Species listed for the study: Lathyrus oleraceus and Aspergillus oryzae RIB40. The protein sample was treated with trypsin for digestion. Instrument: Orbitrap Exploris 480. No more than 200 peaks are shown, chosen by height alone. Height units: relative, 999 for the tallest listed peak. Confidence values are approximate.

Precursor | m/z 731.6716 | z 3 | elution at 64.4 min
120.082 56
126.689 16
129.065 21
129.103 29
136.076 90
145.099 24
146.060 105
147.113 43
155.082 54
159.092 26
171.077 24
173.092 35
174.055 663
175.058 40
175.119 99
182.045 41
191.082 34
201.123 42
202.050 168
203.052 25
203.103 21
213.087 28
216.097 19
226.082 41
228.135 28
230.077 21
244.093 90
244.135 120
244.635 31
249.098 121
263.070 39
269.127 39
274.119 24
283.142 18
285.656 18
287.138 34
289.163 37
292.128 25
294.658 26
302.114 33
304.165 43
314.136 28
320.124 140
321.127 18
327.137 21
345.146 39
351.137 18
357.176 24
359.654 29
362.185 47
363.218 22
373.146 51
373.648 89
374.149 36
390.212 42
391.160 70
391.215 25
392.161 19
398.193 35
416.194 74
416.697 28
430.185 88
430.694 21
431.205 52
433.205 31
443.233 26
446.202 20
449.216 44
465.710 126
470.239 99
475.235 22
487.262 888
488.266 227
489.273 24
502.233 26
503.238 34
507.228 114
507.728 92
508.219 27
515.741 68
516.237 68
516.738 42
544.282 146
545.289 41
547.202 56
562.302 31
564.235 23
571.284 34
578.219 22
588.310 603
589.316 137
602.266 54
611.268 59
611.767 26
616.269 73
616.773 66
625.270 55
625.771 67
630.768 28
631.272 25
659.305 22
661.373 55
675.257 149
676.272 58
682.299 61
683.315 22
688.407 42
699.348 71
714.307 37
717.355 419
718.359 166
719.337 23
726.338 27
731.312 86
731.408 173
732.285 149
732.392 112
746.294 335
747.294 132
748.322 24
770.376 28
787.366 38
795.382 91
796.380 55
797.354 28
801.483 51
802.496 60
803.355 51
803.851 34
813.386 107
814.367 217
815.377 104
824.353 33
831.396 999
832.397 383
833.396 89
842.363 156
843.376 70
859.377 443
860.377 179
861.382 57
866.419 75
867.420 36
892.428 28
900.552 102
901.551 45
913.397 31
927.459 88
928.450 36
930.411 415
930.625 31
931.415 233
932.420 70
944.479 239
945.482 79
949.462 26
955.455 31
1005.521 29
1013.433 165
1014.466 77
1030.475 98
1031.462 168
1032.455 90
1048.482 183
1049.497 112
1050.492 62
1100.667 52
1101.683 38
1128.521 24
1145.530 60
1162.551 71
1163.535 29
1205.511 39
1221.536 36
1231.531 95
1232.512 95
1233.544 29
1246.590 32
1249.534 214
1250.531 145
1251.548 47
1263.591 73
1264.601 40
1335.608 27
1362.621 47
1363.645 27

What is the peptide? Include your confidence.
1) DM[Oxidation]FHQALATW[Dioxidation]INETPTNR (high)

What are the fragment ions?
y1 = 175.119, y2 = 289.163, y3 = 390.212, y4 = 487.262, y4++ = 244.135, y5 = 588.310, y5++ = 294.658, y6 = 717.355, y7 = 831.396, y8 = 944.479, y9 = 1162.551, y10 = 1263.591, b2 = 263.070, b4 = 547.202, b5 = 675.257, b6 = 746.294, b6++ = 373.648, b7 = 859.377, b8 = 930.411, b8++ = 465.710, b9 = 1031.462, b10 = 1249.534, b10++ = 625.270, b11 = 1362.621, b13++ = 803.355, y4-NH3 = 470.239, y5-NH3 = 571.284, y5-H2O++ = 285.656, y6-H2O = 699.348, y7-H2O = 813.386, y7-NH3 = 814.367, y8-NH3 = 927.459, y9-NH3 = 1145.530, y11-NH3++ = 659.305, b6-CH4SO = 682.299, b7-CH4SO = 795.382, b8-CH4SO = 866.419, b8-NH3 = 913.397, b9-H2O++ = 507.228, b10-H2O = 1231.531, b10-NH3 = 1232.512, b10-H2O++ = 616.269, a10 = 1221.536, int AT-H2O = 155.082, int AT = 173.092, int TN = 216.097, int NE-H2O = 226.082, int IN = 228.135, int NE = 244.093, int TW[Dioxidation]-CO = 292.128, int TW[Dioxidation]-H2O = 302.114, int TW[Dioxidation] = 320.124, int INE = 357.176, int ATW[Dioxidation] = 391.160, int W[Dioxidation]IN = 446.202, immonium F = 120.082, immonium W = 159.092, y4++ M+1 = 244.635, int TW[Dioxidation] M+1 = 321.127, b6++ M+1 = 374.149, int ATW[Dioxidation] M+1 = 392.161, y4 M+1 = 488.266, y4 M+2 = 489.273, b9-H2O++ M+1 = 507.728, y5 M+1 = 589.316, b10-H2O++ M+1 = 616.773, b10++ M+1 = 625.771, y6 M+1 = 718.359, b6 M+1 = 747.294, b7-CH4SO M+1 = 796.380, b13++ M+1 = 803.851, y7-NH3 M+1 = 815.377, y7 M+1 = 832.397, y7 M+2 = 833.396, b7 M+1 = 860.377, b7 M+2 = 861.382, b8-CH4SO M+1 = 867.420, b8 M+1 = 931.415, b8 M+2 = 932.420, y8 M+1 = 945.482, b10 M+1 = 1250.531, y10 M+1 = 1264.601

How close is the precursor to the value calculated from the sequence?
The error is -1.2 ppm, given a calculated m/z of 731.6725.

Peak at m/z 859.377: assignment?
The peak at m/z 859.377 is the ion b7, which here means the first 7 residues (DMFHQAL), charge 1+.

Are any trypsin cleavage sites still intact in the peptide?
Zero missed sites.